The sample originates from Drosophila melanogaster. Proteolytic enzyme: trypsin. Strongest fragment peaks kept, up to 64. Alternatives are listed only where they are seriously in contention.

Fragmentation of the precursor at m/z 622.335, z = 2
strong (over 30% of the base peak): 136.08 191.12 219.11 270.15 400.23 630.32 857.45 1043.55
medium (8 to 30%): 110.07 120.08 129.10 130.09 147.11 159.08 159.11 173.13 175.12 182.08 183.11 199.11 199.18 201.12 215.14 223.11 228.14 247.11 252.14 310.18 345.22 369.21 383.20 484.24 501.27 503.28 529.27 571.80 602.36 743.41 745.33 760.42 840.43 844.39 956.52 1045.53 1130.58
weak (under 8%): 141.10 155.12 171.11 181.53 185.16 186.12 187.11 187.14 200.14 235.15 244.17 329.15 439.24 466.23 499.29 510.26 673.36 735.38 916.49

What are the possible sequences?
ISSVNLTEPQR
Posterior probability: 99%

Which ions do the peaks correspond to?
* 175.12 = y1
* 400.23 = y3
* 529.27 = y4
* 630.32 = y5
* 743.41 = y6
* 857.45 = y7
* 956.52 = y8
* 1043.55 = y9
* 1130.58 = y10
* 201.12 = b2
* 501.27 = b5
* 383.20 = y3-NH3
* 840.43 = y7-NH3
* 183.11 = b2-H2O
* 270.15 = b3-H2O
* 369.21 = b4-H2O
* 484.24 = b5-NH3
* 173.13 = a2
* 159.11 = int(SV-CO)
* 187.11 = int(SV)
* 187.14 = int(LT-CO)
* 200.14 = int(NL-CO)
* 215.14 = int(LT)
* 228.14 = int(NL)

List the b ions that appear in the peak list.
b2 and b5.